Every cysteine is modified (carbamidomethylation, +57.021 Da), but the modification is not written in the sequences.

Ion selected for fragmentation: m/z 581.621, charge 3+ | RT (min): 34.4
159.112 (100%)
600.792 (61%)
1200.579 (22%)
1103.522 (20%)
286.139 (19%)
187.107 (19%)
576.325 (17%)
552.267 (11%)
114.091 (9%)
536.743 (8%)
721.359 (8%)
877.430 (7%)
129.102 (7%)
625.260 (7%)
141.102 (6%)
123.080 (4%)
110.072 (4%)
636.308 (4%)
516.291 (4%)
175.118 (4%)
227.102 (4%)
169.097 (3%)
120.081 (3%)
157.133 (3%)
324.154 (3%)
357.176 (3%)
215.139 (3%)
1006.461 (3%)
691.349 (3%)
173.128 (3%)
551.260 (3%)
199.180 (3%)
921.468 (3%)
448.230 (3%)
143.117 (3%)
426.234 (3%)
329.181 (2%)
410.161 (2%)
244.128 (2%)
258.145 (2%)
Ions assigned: y4 (576.325); y5 +D (691.349); y6 +W (877.430); y7 +E (1006.461); y8 +P (1103.522); y8^2 (552.267); y9 +P (1200.579); y9^2 (600.792); y10^2 +A (636.308); b2 +SV (187.107); b3 +G (244.128); y1-H2O (129.102); b2-H2O (169.097); a2 (159.112); int. PE (227.102); int. GDL (286.139); int. PPE (324.154); int. GDLA (357.176); int. PPEWD (625.260)
Best match: SVGDLAPPEWDWRSK
Estimated confidence: 0.99
PTMs: none
Molecular formula: C79H115N21O24
Theoretical neutral mass: 1741.8424 Da
Matched intensity: 79%
Bond coverage: 9 of 14
Source protein: Cathepsin F (CTSF, Q9UBX1)
Residues: 266-280
Protein's organism: Homo sapiens
Order not fixed by the main ion series: S1-V2, D4-L5, W12-K15

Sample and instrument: The biological source of the sample is Homo sapiens. Digestion: trypsin. Fragmentation by HCD.